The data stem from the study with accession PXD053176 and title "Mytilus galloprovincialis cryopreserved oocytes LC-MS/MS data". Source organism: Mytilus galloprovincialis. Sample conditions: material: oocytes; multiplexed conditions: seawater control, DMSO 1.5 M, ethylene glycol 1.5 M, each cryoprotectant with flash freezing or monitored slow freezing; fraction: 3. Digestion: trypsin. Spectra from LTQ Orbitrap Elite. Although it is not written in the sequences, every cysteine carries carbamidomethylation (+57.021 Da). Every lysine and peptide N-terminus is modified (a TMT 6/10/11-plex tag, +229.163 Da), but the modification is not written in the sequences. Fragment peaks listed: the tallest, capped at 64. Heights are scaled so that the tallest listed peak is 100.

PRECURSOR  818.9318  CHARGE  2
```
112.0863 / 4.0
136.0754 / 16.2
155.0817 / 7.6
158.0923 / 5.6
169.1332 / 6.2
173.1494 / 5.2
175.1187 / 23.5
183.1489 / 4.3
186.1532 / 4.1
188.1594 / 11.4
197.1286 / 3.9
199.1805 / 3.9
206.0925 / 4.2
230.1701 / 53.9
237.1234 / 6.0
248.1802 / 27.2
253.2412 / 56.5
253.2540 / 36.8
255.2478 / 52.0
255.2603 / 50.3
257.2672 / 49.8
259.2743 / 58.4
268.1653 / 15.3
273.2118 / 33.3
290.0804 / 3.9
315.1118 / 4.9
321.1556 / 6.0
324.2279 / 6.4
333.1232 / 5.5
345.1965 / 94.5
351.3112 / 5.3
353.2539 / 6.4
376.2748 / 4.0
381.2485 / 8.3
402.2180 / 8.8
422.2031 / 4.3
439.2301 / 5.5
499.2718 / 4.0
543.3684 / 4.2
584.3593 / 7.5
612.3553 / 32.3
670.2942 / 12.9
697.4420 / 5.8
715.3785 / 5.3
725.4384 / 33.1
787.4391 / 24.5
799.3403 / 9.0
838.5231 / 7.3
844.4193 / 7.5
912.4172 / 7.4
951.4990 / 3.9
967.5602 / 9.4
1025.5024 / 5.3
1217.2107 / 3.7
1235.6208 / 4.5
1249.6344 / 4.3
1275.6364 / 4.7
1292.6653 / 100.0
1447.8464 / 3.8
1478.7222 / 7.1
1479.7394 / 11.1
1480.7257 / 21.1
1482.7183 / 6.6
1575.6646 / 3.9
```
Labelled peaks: R-17 immonium = 112.0863, Y immonium = 136.0754, y1-17 = 158.0923, y1 = 175.1187, cleaved tag = 230.1701, internal GPL = 268.1653, internal CAT-18 = 315.1118, y2-17 = 321.1556, internal PLL = 324.2279, internal CAT = 333.1232, b1 = 345.1965, internal GPLL = 381.2485, b2 = 402.2180, y3-17 = 422.2031, y3 = 439.2301, b3 = 499.2718, a4 = 584.3593, b4 = 612.3553, y5 = 670.2942, a5 = 697.4420, b5 = 725.4384, y6 = 799.3403, b6 = 838.5231, y7 = 912.4172, b7 = 967.5602, y8 = 1025.5024, y11-17 = 1275.6364, y11 = 1292.6653
Sequence: N(+0.98)GPLLIECATYR (99%)
Theoretical neutral mass: 1635.8493 Da
Precursor error: -0.2 ppm
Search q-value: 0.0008
Residues the ladder does not order: C8-A9, T10-Y11